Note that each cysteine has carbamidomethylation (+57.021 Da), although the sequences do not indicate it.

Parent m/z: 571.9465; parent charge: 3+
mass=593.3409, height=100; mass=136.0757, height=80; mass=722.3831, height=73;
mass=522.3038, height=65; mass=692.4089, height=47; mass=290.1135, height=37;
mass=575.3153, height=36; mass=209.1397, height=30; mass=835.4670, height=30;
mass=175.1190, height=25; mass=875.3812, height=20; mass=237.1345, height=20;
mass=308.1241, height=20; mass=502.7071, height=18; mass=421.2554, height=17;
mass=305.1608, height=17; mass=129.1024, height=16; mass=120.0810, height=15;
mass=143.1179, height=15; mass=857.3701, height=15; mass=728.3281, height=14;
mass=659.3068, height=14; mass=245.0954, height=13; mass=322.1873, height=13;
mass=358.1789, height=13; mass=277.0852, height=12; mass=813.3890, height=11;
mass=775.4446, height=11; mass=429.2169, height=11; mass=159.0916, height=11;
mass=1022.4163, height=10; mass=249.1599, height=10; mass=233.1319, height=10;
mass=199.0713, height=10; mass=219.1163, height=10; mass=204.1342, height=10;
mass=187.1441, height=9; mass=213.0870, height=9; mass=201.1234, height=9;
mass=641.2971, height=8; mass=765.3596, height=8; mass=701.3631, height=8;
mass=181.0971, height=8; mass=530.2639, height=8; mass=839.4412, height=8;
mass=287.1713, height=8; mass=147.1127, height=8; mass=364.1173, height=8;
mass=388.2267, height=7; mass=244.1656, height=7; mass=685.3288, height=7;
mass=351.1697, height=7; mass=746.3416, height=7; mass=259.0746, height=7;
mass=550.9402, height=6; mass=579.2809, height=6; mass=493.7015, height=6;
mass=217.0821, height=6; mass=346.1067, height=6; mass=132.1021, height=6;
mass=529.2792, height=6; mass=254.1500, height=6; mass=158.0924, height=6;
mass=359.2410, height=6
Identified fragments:
175.1190 y1+ +R
322.1873 y2+ +F
421.2554 y3+ +V
522.3038 y4+ +T
593.3409 y5+ +A
692.4089 y6+ +V
839.4412 y7+ +M[Oxidation]
245.0954 b2+ +M[Oxidation]P
358.1789 b3+ +L
429.2169 b4+ +A
530.2639 b5+ +T
659.3068 b6+ +E
746.3416 b7+ +S
875.3812 b8+ +E
1022.4163 b9+ +M[Oxidation]
158.0924 y1-NH3+
305.1608 y2-NH3+
775.4446 y7-CH4SO+
181.0971 b2-CH4SO+
641.2971 b6-H2O+
728.3281 b7-H2O+
857.3701 b8-H2O+
199.0713 internal ES-H2O
201.1234 internal TV
217.0821 internal ES
259.0746 internal EM[Oxidation]-H2O
277.0852 internal EM[Oxidation]
346.1067 internal SEM[Oxidation]-H2O
364.1173 internal SEM[Oxidation]
120.0810 immonium F
First choice: M[Oxidation]PLATESEM[Oxidation]VATVFR (prob. 98%)
Modifications: oxidation on M1 and oxidation on M9
Monoisotopic mass: 1712.8113 Da
Error: +3.7 ppm
Intensity explained: 48%
Observed mass: 1712.818 Da
Order not shown by the fragments: M1-P2

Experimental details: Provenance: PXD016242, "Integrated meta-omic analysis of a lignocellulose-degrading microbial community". Sample details: organism: SEM1b microbial consortium (Ruminiclostridium thermocellum, Coprothermobacter proteolyticus, Methanothermobacter thermautotrophicus and others); material: cells from culture; medium: spruce cellulose medium; time: 38 h. Digestion enzyme: trypsin. The measurements used Q Exactive as the mass spectrometer and HCD for fragmentation.